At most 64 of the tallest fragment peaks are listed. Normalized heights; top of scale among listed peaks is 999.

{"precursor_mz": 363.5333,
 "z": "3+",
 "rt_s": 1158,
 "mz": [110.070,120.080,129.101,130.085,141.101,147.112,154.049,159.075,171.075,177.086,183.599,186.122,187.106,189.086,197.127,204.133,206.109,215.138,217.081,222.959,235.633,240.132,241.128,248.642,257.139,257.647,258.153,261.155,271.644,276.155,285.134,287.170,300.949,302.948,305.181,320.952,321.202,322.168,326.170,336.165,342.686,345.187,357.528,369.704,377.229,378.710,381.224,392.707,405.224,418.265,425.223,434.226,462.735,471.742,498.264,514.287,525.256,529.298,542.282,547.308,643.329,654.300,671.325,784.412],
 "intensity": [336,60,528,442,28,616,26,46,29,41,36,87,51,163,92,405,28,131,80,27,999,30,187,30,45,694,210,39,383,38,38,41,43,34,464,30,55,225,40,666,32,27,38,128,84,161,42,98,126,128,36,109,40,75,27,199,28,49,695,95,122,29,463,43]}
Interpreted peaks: 147.112 y1+ +K | 204.133 y2+ +G | 305.181 y3+ +T | 418.265 y4+ +I | 547.308 y5+ +E | 342.686 y6++ +H | 258.153 b2+ +TR | 405.224 b3+ +F | 542.282 b4+ +H | 271.644 b4++ | 671.325 b5+ +E | 336.165 b5++ | 784.412 b6+ +I | 392.707 b6++ | 471.742 b8++ +TG | 129.101 y1-H2O+ | 130.085 y1-NH3+ | 186.122 y2-H2O+ | 187.106 y2-NH3+ | 287.170 y3-H2O+ | 529.298 y5-H2O+ | 241.128 b2-NH3+ | 525.256 b4-NH3+ | 654.300 b5-NH3+ | 434.226 b7-H2O++ | 462.735 b8-H2O++ | 377.229 a3+ | 514.287 a4+ | 643.329 a5+ | 357.528 precursor-H2O+++ | 159.075 internal TG | 197.127 internal IT-H2O | 215.138 internal IT | 257.139 internal FH-CO | 285.134 internal FH | 110.070 immonium H | 120.080 immonium F
Suggested sequence: TRFHEITGK
Confidence in the match: 0.99
Competing matches: none
PTMs: none
Chemical formula: C48H77N15O14
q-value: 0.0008
Precursor neutral mass: 1087.578 Da

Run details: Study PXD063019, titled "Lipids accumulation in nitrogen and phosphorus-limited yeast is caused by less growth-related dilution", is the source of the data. Species in the dataset: Yarrowia lipolytica and Rhodotorula toruloides. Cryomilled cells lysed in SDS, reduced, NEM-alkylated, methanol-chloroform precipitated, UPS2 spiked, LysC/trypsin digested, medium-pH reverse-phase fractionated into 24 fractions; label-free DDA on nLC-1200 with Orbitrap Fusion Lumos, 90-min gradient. Recorded for this sample: strain: IFO0880; material: cells; method: label-free data-dependent acquisition, Orbitrap Fusion Lumos. Proteins were subjected to digestion with trypsin. Fragmented by HCD.